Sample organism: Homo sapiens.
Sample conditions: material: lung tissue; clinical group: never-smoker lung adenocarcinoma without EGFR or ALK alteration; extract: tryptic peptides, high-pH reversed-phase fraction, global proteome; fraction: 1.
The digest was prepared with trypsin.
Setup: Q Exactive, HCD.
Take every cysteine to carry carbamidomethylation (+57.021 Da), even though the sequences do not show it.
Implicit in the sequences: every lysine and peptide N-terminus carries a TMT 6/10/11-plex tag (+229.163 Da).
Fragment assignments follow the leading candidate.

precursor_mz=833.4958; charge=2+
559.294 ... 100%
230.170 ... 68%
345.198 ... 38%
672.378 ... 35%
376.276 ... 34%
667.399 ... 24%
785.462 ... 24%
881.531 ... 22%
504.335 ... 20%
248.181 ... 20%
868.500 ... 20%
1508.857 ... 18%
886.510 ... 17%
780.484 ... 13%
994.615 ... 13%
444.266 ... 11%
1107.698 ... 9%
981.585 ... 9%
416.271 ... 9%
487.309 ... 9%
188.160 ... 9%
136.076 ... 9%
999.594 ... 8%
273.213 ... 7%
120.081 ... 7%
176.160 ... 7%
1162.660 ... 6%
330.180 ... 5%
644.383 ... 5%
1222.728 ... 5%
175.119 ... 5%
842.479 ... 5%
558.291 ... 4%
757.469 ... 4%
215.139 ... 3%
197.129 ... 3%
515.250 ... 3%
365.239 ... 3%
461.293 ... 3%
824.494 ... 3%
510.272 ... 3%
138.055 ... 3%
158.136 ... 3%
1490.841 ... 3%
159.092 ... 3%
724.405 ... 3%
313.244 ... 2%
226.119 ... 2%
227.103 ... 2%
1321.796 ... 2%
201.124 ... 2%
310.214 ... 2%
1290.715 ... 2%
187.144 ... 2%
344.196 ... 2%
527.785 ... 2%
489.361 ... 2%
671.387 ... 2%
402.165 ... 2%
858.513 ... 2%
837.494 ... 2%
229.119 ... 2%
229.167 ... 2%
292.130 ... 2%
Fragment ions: b3+ 559.294, intact tag 230.170, b1+ 345.198, b4+ 672.378, y1+ 376.276, y3+ 667.399, b5+ 785.462, y5+ 881.531, y2+ 504.335, b6-H2O+ 868.500, b6+ 886.510, y4+ 780.484, y6+ 994.615, b2+ 444.266, y7+ 1107.698, b7-H2O+ 981.585, a2+ 416.271, y2-NH3+ 487.309, imm. Y 136.076, b7+ 999.594, b8+ 1162.660, a4+ 644.383, y8+ 1222.728, a5+ 757.469, IT internal 215.139, IT-H2O internal 197.129, prec-H2O++ 824.494, y9+ 1321.796, DI-CO internal 201.124, b9+ 1290.715, IT-CO internal 187.144, a6+ 858.513, DI internal 229.119, YQ internal 292.130
Candidates, best first:
1. DVDIITLYQK, probability 99%
Modifications: only the fixed ones
Elemental formula: C71[13C]8H130N14[15N]2O22
Calculated mass: 1664.9755 Da
Error: +0.9 ppm
Explained intensity: 80%
Backbone bonds with an ion: 9 of 9
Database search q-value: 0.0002
Source protein: UDP-glucuronosyltransferase 1A6 (UGT1A6, P19224)
Protein positions: 240-249
Neutral mass: 1664.977 Da
Order not shown by the fragments: none